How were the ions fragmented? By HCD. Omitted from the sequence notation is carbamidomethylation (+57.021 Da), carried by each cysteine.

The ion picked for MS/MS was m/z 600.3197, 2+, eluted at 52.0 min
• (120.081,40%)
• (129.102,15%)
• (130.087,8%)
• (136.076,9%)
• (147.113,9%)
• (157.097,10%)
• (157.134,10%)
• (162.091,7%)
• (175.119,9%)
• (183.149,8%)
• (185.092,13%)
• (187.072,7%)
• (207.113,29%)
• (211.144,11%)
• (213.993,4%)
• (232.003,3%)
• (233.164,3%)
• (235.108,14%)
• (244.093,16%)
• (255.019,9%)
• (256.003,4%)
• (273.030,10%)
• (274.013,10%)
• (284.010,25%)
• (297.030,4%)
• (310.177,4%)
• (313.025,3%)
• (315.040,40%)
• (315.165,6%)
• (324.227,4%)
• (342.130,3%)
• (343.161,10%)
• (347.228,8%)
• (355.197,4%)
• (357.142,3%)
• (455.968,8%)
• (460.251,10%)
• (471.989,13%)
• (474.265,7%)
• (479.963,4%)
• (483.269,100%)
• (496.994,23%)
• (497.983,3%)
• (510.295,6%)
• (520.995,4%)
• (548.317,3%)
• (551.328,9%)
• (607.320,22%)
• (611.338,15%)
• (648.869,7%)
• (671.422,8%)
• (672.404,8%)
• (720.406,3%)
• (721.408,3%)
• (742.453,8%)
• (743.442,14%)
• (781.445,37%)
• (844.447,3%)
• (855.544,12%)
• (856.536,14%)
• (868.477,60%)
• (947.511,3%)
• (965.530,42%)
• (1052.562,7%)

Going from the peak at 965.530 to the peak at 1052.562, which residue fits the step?
Gap 87.032: serine (S), residue mass 87.032.

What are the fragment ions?
y_1 (147.113) | y_3 (347.228) | y_4 (510.295) | y_5 (611.338) | y_7 (781.445) | y_8 (868.477) | y_9 (965.530) | y_9^2+ (483.269) | y_10 (1052.562) | b_2 (235.108) | y_1-H2O (129.102) | y_1-NH3 (130.087) | y_9-H2O (947.511) | y_9-H2O^2+ (474.265) | a_2 (207.113) | internal SP-CO (157.097) | internal SP (185.092) | internal PSGL (355.197) | immonium F (120.081) | immonium Y (136.076)

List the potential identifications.
FSPSGLTYSLK (prob. 99%)

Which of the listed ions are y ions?
y1, y3, y4, y5, y7, y8, y9 and y10.